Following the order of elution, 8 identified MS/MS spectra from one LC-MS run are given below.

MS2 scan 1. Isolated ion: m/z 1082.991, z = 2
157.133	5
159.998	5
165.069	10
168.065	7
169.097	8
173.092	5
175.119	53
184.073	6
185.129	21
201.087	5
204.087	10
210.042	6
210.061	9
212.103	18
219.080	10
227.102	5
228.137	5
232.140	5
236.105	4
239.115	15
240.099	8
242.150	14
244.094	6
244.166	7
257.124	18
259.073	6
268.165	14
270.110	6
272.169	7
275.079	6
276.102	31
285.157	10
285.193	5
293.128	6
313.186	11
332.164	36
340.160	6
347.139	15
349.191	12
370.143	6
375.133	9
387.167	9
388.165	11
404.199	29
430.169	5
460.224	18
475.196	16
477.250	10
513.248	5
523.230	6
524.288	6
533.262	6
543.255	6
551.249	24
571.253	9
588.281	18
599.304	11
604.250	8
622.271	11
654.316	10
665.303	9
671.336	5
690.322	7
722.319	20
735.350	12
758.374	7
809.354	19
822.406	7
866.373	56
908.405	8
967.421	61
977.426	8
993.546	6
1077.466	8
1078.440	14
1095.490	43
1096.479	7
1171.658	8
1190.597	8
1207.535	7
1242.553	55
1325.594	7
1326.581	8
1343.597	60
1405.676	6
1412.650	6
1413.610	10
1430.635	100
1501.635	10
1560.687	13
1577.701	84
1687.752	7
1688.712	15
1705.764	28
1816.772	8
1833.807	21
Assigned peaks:
157.13 → a2+
175.12 → y1+
185.13 → b2+
219.08 → int(AM(+15.99))
257.12 → int(QQ)
268.17 → b3-CH4SO+
276.10 → int(M(+15.99)Q)
332.16 → b3+
347.14 → int(AM(+15.99)Q)
387.17 → y4-NH3+
460.22 → b4+
475.20 → int(AM(+15.99)QQ)
571.25 → b5-NH3+
588.28 → b5+
665.30 → y6+
722.32 → y7+
735.35 → b6+
809.35 → y8+
866.37 → y9+
908.41 → y17-H2O++
967.42 → y10+
1077.47 → y11-H2O+
1095.49 → y11+
1242.55 → y12+
1325.59 → y13-H2O+
1326.58 → y13-NH3+
1343.60 → y13+
1413.61 → y14-NH3+
1430.64 → y14+
1560.69 → y15-NH3+
1577.70 → y15+
1687.75 → y16-H2O+
1688.71 → y16-NH3+
1705.76 → y16+
1816.77 → y17-NH3+
1833.81 → y17+
Proposed peptides:
  IAM(+15.99)QQFSTFQTGSGNFGGDR	0.99
Theoretical neutral mass: 2163.9644 Da
Protein: MaoC-like domain-containing protein (maoc-1, Q19058)
Position in protein: 129-148
Taxon: Caenorhabditis elegans

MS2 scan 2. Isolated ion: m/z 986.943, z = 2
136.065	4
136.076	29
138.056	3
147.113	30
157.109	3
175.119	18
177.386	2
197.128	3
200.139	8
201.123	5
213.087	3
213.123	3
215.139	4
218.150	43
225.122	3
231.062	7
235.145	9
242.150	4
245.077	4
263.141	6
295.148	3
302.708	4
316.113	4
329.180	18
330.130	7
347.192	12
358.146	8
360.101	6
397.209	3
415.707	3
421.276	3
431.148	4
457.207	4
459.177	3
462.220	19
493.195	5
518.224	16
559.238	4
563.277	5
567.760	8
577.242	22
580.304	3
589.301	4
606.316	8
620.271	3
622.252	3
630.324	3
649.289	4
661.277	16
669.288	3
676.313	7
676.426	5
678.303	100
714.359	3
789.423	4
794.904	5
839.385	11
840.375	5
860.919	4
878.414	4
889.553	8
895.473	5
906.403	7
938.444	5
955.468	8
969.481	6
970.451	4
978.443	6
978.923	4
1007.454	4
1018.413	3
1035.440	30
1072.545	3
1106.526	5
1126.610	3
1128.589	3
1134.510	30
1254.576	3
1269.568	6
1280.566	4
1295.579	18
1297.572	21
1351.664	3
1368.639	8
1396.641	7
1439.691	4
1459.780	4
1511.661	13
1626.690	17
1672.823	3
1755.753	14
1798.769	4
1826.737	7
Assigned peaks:
136.08 → Y immonium
147.11 → y1+
200.14 → y2-H2O+
201.12 → y2-NH3+
213.09 → int(DP)
218.15 → y2+
231.06 → int(DD)
235.15 → int(VY-CO)
245.08 → int(DE)
263.14 → int(VY)
316.11 → int(DEA)
329.18 → y3-H2O+
330.13 → int(VDD)
347.19 → y3+
358.15 → int(PME)
360.10 → int(DDE)
462.22 → y4+
493.20 → int(YVDD)
518.22 → b8++
559.24 → y5-H2O+
563.28 → b4+
567.76 → b9++
577.24 → y5+
620.27 → int(PMEVY)
649.29 → b10++
661.28 → b5-NH3+
676.31 → y6+
678.30 → b5+
839.39 → y7+
906.40 → b7+
938.44 → y8+
978.44 → precursor-NH3++
1018.41 → b8-NH3+
1035.44 → b8+
1134.51 → b9+
1269.57 → a10+
1295.58 → y11+
1297.57 → b10+
1368.64 → a11+
1396.64 → b11+
1511.66 → b12+
1626.69 → b13+
1755.75 → b14+
1798.77 → y15-H2O+
Proposed peptides:
  RFMQDPMEVYVDDEAK	0.99
Theoretical neutral mass: 1971.8706 Da
Protein: Spliceosome RNA helicase DDX39B homolog (hel-1, Q18212)
Position in protein: 237-252
Taxon: Caenorhabditis elegans

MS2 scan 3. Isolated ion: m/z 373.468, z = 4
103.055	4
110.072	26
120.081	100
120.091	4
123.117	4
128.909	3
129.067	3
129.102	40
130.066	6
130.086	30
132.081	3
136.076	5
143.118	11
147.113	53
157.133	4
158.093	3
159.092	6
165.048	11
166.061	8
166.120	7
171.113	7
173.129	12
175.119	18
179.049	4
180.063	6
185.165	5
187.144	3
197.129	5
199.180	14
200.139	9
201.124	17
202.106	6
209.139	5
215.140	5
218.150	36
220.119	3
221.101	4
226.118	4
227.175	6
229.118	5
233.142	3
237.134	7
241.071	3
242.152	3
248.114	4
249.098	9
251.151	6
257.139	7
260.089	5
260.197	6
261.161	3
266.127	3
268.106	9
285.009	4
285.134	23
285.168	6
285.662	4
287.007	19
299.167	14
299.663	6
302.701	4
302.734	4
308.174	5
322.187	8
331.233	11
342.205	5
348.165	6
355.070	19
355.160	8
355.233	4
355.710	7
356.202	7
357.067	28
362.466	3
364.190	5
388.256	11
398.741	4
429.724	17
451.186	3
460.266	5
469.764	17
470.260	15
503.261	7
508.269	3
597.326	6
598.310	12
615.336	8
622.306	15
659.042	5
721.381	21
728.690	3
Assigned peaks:
110.07 → H immonium
120.08 → F immonium
129.10 → y1-H2O+
130.09 → y1-NH3+
143.12 → int(GL-CO)
147.11 → y1+
166.12 → y3++
171.11 → int(GL)
199.18 → int(II-CO)
200.14 → y2-H2O+
201.12 → y2-NH3+
209.14 → int(HV-CO)
218.15 → y2+
227.18 → int(II)
229.12 → int(ID)
237.13 → int(HV)
242.15 → int(GLA)
248.11 → b2-H2O+
249.10 → b2-NH3+
251.15 → int(LH)
266.13 → b2+
299.17 → b5-H2O++
299.66 → b5-NH3++
308.17 → b5++
331.23 → y3+
342.21 → int(IID)
348.17 → b3-NH3+
355.71 → b6-H2O++
356.20 → b6-NH3++
388.26 → y4+
460.27 → b4-H2O+
469.76 → b8-H2O++
470.26 → b8-NH3++
597.33 → b5-H2O+
598.31 → b5-NH3+
615.34 → b5+
Proposed peptides:
  QHVLHIIDFGLAK	0.99
Theoretical neutral mass: 1489.8405 Da
Protein: Casein kinase I gamma (csnk-1, Q8WQ99)
Position in protein: 163-175
Taxon: Caenorhabditis elegans

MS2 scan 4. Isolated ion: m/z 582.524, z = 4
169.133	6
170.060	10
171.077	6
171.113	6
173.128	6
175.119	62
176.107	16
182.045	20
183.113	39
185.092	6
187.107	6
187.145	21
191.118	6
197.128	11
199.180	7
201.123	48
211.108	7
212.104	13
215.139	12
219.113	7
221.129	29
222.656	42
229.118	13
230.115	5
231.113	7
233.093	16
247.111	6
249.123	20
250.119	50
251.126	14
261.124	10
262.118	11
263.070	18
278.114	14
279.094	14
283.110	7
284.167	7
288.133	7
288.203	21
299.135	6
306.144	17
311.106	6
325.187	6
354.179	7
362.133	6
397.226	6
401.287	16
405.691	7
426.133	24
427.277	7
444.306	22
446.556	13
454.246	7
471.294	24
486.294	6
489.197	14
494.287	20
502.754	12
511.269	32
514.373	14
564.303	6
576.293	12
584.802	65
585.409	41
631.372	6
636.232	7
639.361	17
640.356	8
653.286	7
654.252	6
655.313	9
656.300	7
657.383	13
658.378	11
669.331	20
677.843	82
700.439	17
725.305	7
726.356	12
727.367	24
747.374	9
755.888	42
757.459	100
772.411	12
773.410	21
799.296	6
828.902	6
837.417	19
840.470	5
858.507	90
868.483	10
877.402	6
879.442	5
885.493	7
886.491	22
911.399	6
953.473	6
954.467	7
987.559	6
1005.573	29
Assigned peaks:
175.12 → y1+
201.12 → a2+
211.11 → b2-H2O+
222.66 → y3++
229.12 → b2+
397.23 → y6++
426.13 → int(YDM(+15.99))
427.28 → y3-NH3+
444.31 → y3+
454.25 → y7++
489.20 → b4-H2O+
502.75 → y8-NH3++
511.27 → y8++
576.29 → y9-NH3++
584.80 → y9++
636.23 → b5-H2O+
639.36 → y5-NH3+
654.25 → b5+
669.33 → y10-NH3++
677.84 → y10++
747.37 → y12-NH3++
755.89 → y12++
799.30 → b6-H2O+
828.90 → y13-NH3++
837.42 → y13++
Proposed peptides:
  EVYDM(+15.99)YGVWFNNHPDLRR	0.99
Theoretical neutral mass: 2326.0589 Da
Protein: NADH dehydrogenase [ubiquinone] iron-sulfur protein 3, mitochondrial (nuo-2, Q86NC2)
Position in protein: 166-183
Taxon: Caenorhabditis elegans

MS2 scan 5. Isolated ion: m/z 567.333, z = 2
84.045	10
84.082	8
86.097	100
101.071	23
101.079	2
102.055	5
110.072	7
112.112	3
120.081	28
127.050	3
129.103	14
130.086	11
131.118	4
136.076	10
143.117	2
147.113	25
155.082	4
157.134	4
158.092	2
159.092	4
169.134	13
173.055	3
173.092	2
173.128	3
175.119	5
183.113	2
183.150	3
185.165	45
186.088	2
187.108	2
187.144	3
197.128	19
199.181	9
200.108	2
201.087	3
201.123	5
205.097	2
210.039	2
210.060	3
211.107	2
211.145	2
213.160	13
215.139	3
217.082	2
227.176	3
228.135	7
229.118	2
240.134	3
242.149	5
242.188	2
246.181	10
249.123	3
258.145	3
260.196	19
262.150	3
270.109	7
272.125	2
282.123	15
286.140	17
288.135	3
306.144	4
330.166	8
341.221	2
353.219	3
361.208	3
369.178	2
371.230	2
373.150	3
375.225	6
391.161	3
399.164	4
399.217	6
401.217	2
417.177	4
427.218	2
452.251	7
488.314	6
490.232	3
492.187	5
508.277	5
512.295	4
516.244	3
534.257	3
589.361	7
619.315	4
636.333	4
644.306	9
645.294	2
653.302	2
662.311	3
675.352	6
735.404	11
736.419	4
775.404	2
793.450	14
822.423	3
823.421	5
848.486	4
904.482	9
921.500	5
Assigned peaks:
84.05 → Q-NH3 immonium
84.08 → K-NH3 immonium
86.10 → L/I immonium
101.07 → Q immonium
120.08 → F immonium
129.10 → y1-H2O+
130.09 → y1-NH3+
147.11 → y1+
158.09 → int(QG-CO)
185.17 → a2+
186.09 → int(QG)
187.14 → int(TL-CO)
197.13 → int(TL-H2O)
201.12 → int(LD-CO)
205.10 → int(GF)
213.16 → b2+
215.14 → int(TL)
229.12 → int(LD)
242.15 → int(LQ)
242.19 → y2-H2O+
249.12 → int(FT)
260.20 → y2+
288.14 → int(GFT-H2O)
306.14 → int(GFT)
330.17 → int(TLD)
341.22 → b3+
375.23 → y3+
452.25 → y8-H2O++
488.31 → y4+
589.36 → y5+
736.42 → y6+
793.45 → y7+
904.48 → y8-NH3+
921.50 → y8+
Proposed peptides:
  VLQGFTLDIK	0.99
Theoretical neutral mass: 1132.6492 Da
Protein: ABC-type xenobiotic transporter (pgp-2, A0A0K3AQN5)
Position in protein: 1069-1078
Taxon: Caenorhabditis elegans
Likely co-fragmented peptide: GDLLVQFDVK (2+), giving b2+ 173.06, y2+ 246.18, b3+ 286.14, y3+ 361.21, y4+ 508.28, y5+ 636.33, y6+ 735.40, y7+ 848.49

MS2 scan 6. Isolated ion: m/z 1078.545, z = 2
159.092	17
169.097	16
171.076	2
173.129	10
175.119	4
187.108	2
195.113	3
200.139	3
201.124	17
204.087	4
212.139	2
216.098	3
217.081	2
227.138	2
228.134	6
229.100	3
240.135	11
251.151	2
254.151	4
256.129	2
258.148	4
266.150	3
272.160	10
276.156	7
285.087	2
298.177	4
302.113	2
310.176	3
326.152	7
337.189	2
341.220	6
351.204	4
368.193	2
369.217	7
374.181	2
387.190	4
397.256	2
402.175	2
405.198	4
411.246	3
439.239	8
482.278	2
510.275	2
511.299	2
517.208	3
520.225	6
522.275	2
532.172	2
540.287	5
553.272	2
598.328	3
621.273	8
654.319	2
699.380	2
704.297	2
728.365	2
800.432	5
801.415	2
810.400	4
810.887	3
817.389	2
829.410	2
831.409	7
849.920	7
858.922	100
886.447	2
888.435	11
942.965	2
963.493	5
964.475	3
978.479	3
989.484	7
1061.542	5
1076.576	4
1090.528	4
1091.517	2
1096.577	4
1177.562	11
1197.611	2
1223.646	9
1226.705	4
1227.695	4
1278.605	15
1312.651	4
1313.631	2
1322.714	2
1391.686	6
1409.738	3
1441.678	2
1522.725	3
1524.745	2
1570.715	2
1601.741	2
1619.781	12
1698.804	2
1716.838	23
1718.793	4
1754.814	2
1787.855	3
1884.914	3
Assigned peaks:
169.10 → int(AP)
173.13 → a2+
195.11 → int(PP)
201.12 → b2+
217.08 → int(TD)
229.10 → int(PM)
240.14 → int(APA)
254.15 → b3-H2O+
256.13 → int(TGP)
258.15 → y2-H2O+
266.15 → int(PAP)
272.16 → b3+
276.16 → y2+
326.15 → int(PPM)
337.19 → int(APAP)
341.22 → a4+
351.20 → b4-H2O+
369.22 → b4+
387.19 → y3-H2O+
405.20 → y3+
439.24 → int(PPML)
520.23 → y4+
540.29 → int(PPMLT)
621.27 → y5+
810.40 → y15++
831.41 → y7+
849.92 → y16-H2O++
858.92 → y16++
888.44 → y8+
942.97 → y18++
978.48 → y19++
989.48 → y9+
1090.53 → y10+
1177.56 → y11+
1278.61 → y12+
1391.69 → y13+
1522.73 → y14+
1619.78 → y15+
1716.84 → y16+
1787.86 → y17+
1884.91 → y18+
Proposed peptides:
  SIAPAPPMLTSTTGPITDEEK	0.99
Theoretical neutral mass: 2155.0719 Da
Protein: Kinesin heavy chain (unc-116, P34540)
Position in protein: 408-428
Taxon: Caenorhabditis elegans

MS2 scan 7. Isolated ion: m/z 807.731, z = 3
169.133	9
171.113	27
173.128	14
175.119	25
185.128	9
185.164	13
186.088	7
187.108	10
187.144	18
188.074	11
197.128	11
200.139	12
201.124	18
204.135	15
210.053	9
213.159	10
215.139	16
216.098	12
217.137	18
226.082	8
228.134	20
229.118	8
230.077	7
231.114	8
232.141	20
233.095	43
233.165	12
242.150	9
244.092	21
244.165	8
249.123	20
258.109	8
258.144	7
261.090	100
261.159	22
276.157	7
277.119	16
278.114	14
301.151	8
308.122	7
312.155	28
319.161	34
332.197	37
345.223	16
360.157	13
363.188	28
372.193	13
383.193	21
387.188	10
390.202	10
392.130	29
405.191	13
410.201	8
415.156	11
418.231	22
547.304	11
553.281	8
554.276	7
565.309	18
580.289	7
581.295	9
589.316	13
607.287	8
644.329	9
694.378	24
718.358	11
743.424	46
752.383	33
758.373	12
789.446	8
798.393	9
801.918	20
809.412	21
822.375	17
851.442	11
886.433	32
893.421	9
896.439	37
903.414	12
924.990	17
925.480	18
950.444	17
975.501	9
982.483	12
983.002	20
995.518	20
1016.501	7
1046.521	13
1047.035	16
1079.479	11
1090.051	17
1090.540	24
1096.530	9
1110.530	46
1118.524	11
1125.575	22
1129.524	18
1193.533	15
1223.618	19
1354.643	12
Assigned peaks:
175.12 → y1+
232.14 → y2+
249.12 → a2+
277.12 → b2+
345.22 → y3+
372.19 → b3-H2O+
390.20 → b3+
607.29 → y5+
809.41 → y15++
822.38 → y7+
886.43 → y9-CH4SO+
893.42 → y8+
903.41 → b8+
950.44 → y9+
1016.50 → b9+
1079.48 → y10+
1129.52 → y11-CH4SO+
1193.53 → y11+
Proposed peptides:
  EFLANNDVIVINEGANTM(+15.99)DIGR	0.90
Theoretical neutral mass: 2420.1642 Da
Protein: 2-hydroxyacyl-CoA lyase (hacl-1, Q17474)
Position in protein: 443-464
Taxon: Caenorhabditis elegans

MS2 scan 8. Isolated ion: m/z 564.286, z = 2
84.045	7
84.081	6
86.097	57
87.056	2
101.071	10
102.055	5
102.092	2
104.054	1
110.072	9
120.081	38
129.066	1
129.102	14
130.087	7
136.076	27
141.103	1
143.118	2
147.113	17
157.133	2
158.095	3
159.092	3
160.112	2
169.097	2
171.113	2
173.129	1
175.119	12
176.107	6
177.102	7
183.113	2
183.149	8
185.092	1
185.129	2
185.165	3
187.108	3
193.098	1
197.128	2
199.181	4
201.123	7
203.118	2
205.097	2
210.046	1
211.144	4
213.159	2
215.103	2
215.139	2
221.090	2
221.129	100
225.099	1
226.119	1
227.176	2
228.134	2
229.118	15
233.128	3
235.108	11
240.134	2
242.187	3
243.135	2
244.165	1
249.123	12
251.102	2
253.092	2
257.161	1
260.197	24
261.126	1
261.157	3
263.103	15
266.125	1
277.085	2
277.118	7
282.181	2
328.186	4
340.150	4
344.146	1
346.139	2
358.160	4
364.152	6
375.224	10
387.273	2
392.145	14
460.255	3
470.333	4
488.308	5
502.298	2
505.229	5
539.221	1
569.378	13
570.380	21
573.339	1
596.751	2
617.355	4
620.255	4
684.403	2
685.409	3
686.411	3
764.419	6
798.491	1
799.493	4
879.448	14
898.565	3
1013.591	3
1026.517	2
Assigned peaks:
84.05 → E-H2O immonium
84.08 → K-NH3 immonium
86.10 → L/I immonium
102.06 → E immonium
120.08 → F immonium
129.10 → y1-H2O+
130.09 → y1-NH3+
147.11 → y1+
201.12 → int(ID-CO)
215.14 → int(EI-CO)
221.13 → a2+
229.12 → int(ID)
235.11 → int(FD-CO)
242.19 → y2-H2O+
243.14 → int(EI)
249.12 → b2+
260.20 → y2+
263.10 → int(FD)
277.12 → int(FE)
340.15 → int(EID-H2O)
346.14 → b3-H2O+
358.16 → int(EID)
364.15 → b3+
375.22 → y3+
392.15 → int(DFE)
488.31 → y4+
505.23 → int(DFEI)
617.36 → y5+
764.42 → y6+
879.45 → y7+
1026.52 → y8+
Proposed peptides:
  TFDFEIDLK	0.99
Theoretical neutral mass: 1126.5546 Da

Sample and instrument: The study's record names Caenorhabditis elegans and Homo sapiens. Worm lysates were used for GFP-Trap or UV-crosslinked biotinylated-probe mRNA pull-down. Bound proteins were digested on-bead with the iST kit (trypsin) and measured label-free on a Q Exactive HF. The proteins underwent trypsin digestion. MS/MS on Q Exactive HF, fragmentation by HCD.